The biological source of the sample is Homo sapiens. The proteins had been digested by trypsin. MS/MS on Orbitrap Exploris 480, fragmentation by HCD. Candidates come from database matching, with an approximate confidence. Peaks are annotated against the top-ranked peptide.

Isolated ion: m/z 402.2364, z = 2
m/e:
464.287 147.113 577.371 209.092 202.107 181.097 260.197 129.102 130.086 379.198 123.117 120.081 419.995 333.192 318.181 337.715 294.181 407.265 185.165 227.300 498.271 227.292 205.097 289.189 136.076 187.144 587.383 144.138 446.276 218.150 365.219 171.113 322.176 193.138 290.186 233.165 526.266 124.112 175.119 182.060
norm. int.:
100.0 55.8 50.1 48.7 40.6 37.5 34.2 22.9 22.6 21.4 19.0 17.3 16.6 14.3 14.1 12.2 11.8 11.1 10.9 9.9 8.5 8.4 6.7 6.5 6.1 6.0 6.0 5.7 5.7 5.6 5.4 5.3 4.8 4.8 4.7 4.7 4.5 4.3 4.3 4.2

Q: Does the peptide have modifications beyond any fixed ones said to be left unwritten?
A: Nope.

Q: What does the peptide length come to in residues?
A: Its length is 7 residues.

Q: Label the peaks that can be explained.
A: 147.113 = y_1, 260.197 = y_2, 407.265 = y_3, 464.287 = y_4, 577.371 = y_5, 289.189 = y_5^2+, 337.715 = y_6^2+, 129.102 = y_1-18, 130.086 = y_1-17, 446.276 = y_4-18, 209.092 = b_2-18, 322.176 = b_3-18, 379.198 = b_4-18, 526.266 = b_5-18, 171.113 = int. LG, 205.097 = int. GF, 318.181 = int. LGF, 120.081 = imm(F)

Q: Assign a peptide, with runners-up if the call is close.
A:
1) EPLGFIK [99%]

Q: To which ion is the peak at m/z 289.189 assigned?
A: m/z 289.189: y_5^2+, the last 5 residues (LGFIK), charge 2+.